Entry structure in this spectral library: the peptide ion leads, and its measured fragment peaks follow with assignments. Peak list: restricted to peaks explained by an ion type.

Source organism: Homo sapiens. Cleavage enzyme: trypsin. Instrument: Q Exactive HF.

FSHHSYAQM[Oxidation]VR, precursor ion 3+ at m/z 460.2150
110.0715 397 immonium H
120.0810 999 immonium F
136.0760 372 immonium Y
175.1193 177 y1
207.1140 81 a2
485.2827 104 y4-CH4SO
549.2826 71 y4
556.3218 144 y5-CH4SO
620.3203 80 y5
783.3773 86 y6
806.4171 116 y7-CH4SO
870.4163 68 y7
943.4770 78 y8-CH4SO
Certainty: confident, 99%

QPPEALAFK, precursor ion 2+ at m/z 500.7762
120.0808 939 immonium F
129.1022 999 y1-H2O
130.0864 329 y1-NH3
147.1128 586 y1
208.1082 372 b2-H2O
209.0922 320 b2-NH3
294.1820 172 y2
298.1394 188 PEA internal
365.2203 141 y3
388.2223 185 y7^2
482.2603 125 PEALA internal
491.7732 197 prec-H2O^2
678.3882 126 y6
689.3641 164 b7-H2O
775.4338 471 y7
Certainty: confident, 99%

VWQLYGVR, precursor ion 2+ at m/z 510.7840
136.0754 437 immonium Y
158.0923 157 y1-NH3
159.0914 430 immonium W
175.1187 989 y1
258.1598 414 a2
286.1551 287 b2
331.2086 148 y3
494.2732 356 y4
607.3566 583 y5
718.3902 359 y6-NH3
730.3540 190 b6-NH3
735.4141 999 y6
747.3853 165 b6
921.4995 163 y7
Certainty: confident, 99%

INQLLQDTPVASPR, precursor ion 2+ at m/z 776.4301
175.1191 300 y1
214.1561 100 QL-CO internal
228.1348 282 b2
242.1496 135 QL internal
243.1090 282 NQ internal
272.1727 209 y2
338.1855 91 b3-H2O
339.1642 140 b3-NH3
356.1932 878 b3
359.2032 166 y3
430.2419 110 y4
452.2549 105 b4-NH3
469.2785 281 b4
626.3634 444 y6
727.4122 524 y7
842.4383 572 y8
952.4908 119 y9-H2O
953.4711 167 y9-NH3
970.4948 999 y9
1083.5837 976 y10
1196.6643 445 y11
Certainty: confident, 99%

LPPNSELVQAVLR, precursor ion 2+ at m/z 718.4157
175.1195 198 y1
183.1493 297 a2
211.1444 133 b2
212.1043 64 PN internal
288.2047 49 y2
458.3070 40 y4
586.3701 84 y5
613.3537 153 y11^2
653.3624 75 y12-NH3^2
661.8755 999 y12^2
685.4401 104 y6
798.5246 97 y7
927.5721 58 y8
1014.6011 140 y9
1128.6405 100 y10
1225.6917 797 y11
Certainty: confident, 99%

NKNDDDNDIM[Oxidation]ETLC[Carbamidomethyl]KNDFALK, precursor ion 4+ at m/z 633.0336
120.0801 460 immonium F
129.1015 999 y1-H2O
130.0856 297 y1-NH3
147.1118 503 y1
226.1170 193 b2-NH3
260.1957 286 y2
478.3014 131 y4
587.2435 116 b5
669.8390 172 y11^2
707.3705 180 y6
711.3539 246 y12-CH4SO^2
743.3528 432 y12^2
835.4623 153 y7
914.3185 115 b8-NH3
931.3318 350 b8
995.4859 231 y8
1108.5803 166 y9
Certainty: confident, 99%